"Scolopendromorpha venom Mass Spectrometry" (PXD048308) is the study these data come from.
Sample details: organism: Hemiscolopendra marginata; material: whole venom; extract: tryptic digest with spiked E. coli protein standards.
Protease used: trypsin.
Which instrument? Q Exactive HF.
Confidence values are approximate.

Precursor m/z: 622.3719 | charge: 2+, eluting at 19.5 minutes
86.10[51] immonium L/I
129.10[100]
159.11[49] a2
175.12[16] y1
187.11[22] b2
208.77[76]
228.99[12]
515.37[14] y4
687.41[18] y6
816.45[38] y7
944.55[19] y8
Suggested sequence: SVLKEGDIVKR [very strong, 99%]
Monoisotopic mass: 1242.7296 Da; Error: -0.3 ppm; Explained intensity: 55%; Cleavages seen: 6 of 10; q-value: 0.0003